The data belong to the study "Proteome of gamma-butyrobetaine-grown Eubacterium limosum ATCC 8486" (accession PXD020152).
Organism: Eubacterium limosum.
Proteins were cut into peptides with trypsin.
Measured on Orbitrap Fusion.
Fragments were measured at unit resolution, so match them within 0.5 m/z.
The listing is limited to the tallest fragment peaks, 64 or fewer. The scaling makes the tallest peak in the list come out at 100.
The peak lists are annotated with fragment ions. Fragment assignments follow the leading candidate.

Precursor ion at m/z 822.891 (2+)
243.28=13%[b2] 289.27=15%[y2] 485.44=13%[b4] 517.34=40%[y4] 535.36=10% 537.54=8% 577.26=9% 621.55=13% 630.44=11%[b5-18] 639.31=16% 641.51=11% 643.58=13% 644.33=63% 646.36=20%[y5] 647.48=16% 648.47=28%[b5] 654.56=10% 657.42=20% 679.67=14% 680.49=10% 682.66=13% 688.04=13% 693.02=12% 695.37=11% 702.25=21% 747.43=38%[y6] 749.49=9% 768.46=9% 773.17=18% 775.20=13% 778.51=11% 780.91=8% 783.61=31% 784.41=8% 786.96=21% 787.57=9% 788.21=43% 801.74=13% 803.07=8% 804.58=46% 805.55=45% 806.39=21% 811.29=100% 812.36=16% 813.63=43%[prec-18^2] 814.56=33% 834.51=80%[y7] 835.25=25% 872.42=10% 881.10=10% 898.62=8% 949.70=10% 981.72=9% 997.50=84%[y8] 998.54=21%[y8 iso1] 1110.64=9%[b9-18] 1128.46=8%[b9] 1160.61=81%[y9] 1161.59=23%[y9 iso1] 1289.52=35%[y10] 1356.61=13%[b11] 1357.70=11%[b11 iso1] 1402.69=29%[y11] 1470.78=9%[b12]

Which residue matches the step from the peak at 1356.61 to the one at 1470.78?
A difference of 114.17 is observed; it matches asparagine (N), residue mass 114.04.

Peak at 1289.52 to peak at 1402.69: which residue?
It works out to 113.17, which fits leucine or isoleucine (L/I) (residue mass 113.08).

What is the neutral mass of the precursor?
1643.767 Da, found by subtracting 1.00728 from the m/z and multiplying the difference by 2.

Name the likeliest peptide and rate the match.
* IELEYYSTEDLNR, probability 99%